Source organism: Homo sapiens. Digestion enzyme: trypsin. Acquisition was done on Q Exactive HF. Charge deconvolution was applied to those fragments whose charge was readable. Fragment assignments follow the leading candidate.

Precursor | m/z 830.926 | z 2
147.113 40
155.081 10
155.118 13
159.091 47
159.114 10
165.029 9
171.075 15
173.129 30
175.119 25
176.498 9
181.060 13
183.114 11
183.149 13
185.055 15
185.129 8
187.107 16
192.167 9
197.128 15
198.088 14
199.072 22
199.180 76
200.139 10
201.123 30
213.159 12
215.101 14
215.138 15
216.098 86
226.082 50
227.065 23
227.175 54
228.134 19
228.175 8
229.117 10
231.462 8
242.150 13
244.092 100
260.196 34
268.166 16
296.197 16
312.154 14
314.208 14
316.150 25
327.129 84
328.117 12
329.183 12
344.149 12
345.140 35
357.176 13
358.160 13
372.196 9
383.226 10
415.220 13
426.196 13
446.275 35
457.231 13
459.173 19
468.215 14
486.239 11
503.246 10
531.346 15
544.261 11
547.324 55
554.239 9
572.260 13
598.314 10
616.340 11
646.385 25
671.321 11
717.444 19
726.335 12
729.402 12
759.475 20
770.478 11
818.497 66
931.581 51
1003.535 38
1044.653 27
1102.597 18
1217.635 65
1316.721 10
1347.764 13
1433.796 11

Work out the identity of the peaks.
147.113 y1+ +K, 260.196 y2+ +L, 446.275 y3+ +W, 547.324 y4+ +T, 646.385 y5+ +V, 759.475 y6+ +I, 1003.535 y8+ +ED, 1217.635 y10+ +DV, 244.092 b2+ +NE, 345.140 b3+ +T, 226.082 b2-H2O+, 227.065 b2-NH3+, 327.129 b3-H2O+, 328.117 b3-NH3+, 426.196 b4-H2O+, 216.098 a2+, 173.129 TV-CO internal, 183.114 TV-H2O internal, 187.107 VD-CO internal, 201.123 TV internal, 213.159 IV internal, 215.101 VD internal, 229.117 VE internal, 296.197 IVT-H2O internal, 314.208 IVT internal, 316.150 TVD internal, 358.160 EDI internal, 415.220 TVDV internal, 457.231 VEDI internal, 459.173 DVED internal, 159.091 W immonium

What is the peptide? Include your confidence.
NETVDVEDIVTWLK (99%)

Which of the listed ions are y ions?
y1, y2, y3, y4, y5, y6, y8 and y10.

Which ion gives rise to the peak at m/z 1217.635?
At m/z 1217.635: y10+, corresponding to the last 10 residues (DVEDIVTWLK), charge 1+.